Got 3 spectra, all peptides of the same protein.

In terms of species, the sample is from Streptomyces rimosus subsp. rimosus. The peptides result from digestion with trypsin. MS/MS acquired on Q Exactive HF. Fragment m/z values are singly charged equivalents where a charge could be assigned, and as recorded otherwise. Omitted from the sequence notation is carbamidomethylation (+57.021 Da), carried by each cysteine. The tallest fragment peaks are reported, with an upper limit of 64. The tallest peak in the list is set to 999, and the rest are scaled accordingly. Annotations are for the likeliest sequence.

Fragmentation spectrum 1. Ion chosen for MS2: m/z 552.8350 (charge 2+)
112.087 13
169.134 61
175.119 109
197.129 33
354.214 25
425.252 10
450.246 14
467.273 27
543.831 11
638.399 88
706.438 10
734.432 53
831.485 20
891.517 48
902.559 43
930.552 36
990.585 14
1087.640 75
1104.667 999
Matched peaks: 112.087: R-NH3 immonium, 169.134: a2, 175.119: y1, 197.129: b2, 354.214: y3-NH3, 425.252: y4-NH3, 450.246: b4-NH3, 467.273: b4, 543.831: p-H2O 2+, 638.399: y6, 706.438: a7, 734.432: b7, 831.485: b8, 891.517: y8-NH3, 902.559: a9, 930.552: b9, 990.585: y9-NH3, 1104.667: p
Peptide: PVNRPVAPVR
Reliability: near certain

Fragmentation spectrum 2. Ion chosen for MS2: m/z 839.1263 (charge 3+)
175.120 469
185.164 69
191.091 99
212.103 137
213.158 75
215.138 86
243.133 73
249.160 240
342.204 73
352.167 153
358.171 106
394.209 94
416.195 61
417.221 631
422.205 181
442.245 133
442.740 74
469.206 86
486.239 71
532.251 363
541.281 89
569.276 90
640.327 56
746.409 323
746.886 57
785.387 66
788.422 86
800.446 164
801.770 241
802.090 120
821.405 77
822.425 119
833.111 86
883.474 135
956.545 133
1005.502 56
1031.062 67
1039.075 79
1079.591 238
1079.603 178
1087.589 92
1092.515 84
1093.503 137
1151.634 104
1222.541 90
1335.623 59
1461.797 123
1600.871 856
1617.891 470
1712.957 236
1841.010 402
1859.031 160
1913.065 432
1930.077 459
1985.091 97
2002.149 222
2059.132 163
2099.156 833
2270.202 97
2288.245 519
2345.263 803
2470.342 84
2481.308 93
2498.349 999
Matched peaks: 175.120: y1, 212.103: internal PN, 394.209: y6 2+, 416.195: internal GPNF, 417.221: y3, 422.205: b5-NH3, 442.740: y7 2+, 532.251: y4, 569.276: b6-NH3, 785.387: b8, 1039.075: y18 2+, 1087.589: y19-NH3 2+, 1151.634: y10, 1461.797: b14, 1600.871: y14-NH3, 1617.891: y14, 1859.031: y16, 1913.065: y17-NH3, 1930.077: y17, 2099.156: b20, 2288.245: y20, 2345.263: y21
Peptide: LGGPNFAQIPVNRPVAPVRN[Deamidated]NQR
Reliability: near certain

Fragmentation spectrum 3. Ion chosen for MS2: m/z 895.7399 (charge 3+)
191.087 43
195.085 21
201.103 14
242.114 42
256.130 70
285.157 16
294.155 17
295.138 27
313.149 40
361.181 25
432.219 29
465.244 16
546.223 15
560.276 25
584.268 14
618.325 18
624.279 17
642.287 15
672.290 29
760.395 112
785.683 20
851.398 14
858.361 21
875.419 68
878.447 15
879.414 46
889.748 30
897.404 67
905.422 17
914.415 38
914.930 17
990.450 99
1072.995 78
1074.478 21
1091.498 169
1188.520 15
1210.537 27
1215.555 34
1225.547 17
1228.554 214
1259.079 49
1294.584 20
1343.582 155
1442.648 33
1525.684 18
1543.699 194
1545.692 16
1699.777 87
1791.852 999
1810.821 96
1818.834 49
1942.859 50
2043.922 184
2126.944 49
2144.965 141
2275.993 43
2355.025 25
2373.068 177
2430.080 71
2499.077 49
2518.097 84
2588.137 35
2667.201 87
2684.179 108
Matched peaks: 242.114: internal SGP, 256.130: b3, 285.157: a4, 295.138: b4-H2O, 313.149: b4, 361.181: y3, 432.219: y4, 546.223: internal PMTTD, 560.276: y5, 624.279: b7-H2O, 642.287: b7, 672.290: y12 2+, 760.395: y7, 858.361: b9, 875.419: y8, 889.748: p-H2O 3+, 905.422: y17-H2O 2+, 914.415: y17 2+, 990.450: y9, 1072.995: y20 2+, 1074.478: y10-NH3, 1091.498: y10, 1210.537: y11-H2O, 1215.555: y23 2+, 1225.547: b13-H2O, 1228.554: y11, 1259.079: y24 2+, 1294.584: y25 2+, 1343.582: y12, 1442.648: y13, 1525.684: y14-H2O, 1543.699: y14, 1699.777: y16, 1810.821: b18, 1942.859: y18, 2043.922: y19, 2126.944: y20-H2O, 2144.965: y20, 2275.993: y21, 2355.025: y22-H2O, 2373.068: y22, 2430.080: y23, 2499.077: y24-H2O, 2588.137: y25
Peptide: PASGPMTTDQGVTVDHTDDSLQAGER
Reliability: near certain

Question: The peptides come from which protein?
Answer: Catalase (katE, A0ABY3ZCM1).

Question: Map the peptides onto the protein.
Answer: PASGPMTTDQGVTVDHTDDSLQAGER (17-42), LGGPNFAQIPVNRPVAPVRNNQR (365-387), PVNRPVAPVR (374-383).

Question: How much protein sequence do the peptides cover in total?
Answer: 49/699 residues (7%).